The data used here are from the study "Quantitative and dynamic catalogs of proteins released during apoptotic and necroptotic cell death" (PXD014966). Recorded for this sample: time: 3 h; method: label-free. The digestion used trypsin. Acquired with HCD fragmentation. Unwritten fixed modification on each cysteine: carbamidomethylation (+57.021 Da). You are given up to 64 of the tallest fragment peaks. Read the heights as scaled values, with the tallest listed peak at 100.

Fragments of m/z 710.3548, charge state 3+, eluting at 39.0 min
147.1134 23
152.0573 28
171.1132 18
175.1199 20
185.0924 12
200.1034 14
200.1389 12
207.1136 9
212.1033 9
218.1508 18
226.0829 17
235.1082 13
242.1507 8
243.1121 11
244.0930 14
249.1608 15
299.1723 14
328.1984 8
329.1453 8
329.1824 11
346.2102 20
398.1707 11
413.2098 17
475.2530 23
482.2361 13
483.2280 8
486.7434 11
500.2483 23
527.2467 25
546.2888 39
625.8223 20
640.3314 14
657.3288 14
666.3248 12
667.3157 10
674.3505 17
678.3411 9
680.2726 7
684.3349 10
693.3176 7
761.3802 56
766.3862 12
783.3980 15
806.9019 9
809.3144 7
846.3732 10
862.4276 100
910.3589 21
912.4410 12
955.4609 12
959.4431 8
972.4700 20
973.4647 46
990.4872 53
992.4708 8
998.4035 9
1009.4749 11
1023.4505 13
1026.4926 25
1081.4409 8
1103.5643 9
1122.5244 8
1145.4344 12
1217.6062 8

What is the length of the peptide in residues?
It has 20 residues.

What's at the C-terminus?
K, that is, lysine.

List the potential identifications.
VAQNSPSVENIQTSQAEQAK (0.99)

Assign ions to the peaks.
y8+ (862.43), y7+ (761.38), y9+ (990.49), y9-NH3+ (973.46), y5+ (546.29), internal PSVEN (527.25), b10+ (1026.49), b5+ (500.25), y1+ (147.11), y4+ (475.25), y3+ (346.21), y9-H2O+ (972.47), y2+ (218.15), b2+ (171.11), b4+ (413.21), internal EN-H2O (226.08), y6+ (674.35), b8+ (783.40), internal AQ (200.10), y6-NH3+ (657.33), internal PSVENI (640.33), b3+ (299.17), internal EN (244.09), b5-H2O+ (482.24), internal SP (185.09), b7-H2O+ (666.32), y2-H2O+ (200.14), b9+ (912.44), y3-NH3+ (329.18), b10-NH3+ (1009.47), y9-H2O++ (486.74), b7+ (684.33), b7-NH3+ (667.32), y15-NH3++ (806.90), y10+ (1103.56), internal IQ (242.15), y11+ (1217.61), internal QAE (329.15), y3-H2O+ (328.20), b5-NH3+ (483.23)

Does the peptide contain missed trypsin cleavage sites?
It has none.

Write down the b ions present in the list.
b2, b3, b4, b5, b7, b8, b9 and b10.

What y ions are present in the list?
y1, y2, y3, y4, y5, y6, y7, y8, y9, y10 and y11.

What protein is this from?
PHD finger protein 3 (PHF3, Q92576), residues 1718 to 1737.